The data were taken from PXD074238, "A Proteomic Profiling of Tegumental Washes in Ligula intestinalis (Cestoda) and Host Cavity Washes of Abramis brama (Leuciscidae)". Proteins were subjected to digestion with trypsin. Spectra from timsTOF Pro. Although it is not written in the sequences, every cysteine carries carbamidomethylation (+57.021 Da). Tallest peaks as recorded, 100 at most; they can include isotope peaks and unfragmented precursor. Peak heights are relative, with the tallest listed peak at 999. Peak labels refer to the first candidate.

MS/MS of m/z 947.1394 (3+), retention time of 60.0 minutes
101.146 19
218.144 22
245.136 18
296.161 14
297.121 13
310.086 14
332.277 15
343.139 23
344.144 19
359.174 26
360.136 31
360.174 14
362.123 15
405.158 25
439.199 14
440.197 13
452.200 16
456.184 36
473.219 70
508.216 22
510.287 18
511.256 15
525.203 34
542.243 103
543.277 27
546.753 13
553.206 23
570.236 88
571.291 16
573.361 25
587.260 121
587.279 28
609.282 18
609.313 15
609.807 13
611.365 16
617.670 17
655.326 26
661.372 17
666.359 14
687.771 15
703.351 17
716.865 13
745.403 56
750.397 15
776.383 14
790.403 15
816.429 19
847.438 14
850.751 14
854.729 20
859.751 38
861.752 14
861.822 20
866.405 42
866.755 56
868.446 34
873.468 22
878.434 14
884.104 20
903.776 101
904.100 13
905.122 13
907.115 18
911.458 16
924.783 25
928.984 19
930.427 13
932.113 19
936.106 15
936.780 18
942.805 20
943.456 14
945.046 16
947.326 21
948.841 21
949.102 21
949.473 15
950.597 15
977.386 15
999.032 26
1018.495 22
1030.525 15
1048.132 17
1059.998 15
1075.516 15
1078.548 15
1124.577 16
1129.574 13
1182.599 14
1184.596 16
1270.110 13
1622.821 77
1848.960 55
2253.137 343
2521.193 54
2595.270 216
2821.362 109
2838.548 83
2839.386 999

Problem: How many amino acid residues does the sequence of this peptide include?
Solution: It contains 26 residues.

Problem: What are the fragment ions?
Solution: 245.136 is b2, 343.139 is internal-GGNN, 359.174 is b4, 360.174 is b4 isotope, 405.158 is internal-PCF, 456.184 is b5-17, 473.219 is b5, 570.236 is b6-17, 573.361 is y5, 587.260 is b6, 655.326 is y12^2, 703.351 is y13-17^2, 745.403 is y7, 776.383 is y14^2, 868.446 is y16^2, 873.468 is y8, 1078.548 is y19^2, 1124.577 is y10, 1622.821 is y15, 1848.960 is y17, 2253.137 is y20, 2521.193 is y23-17, 2595.270 is y24, 2839.386 is parent

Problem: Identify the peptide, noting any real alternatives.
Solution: MIGGNNPCFIIAEIGQNHQGDIEIAK, probability 99%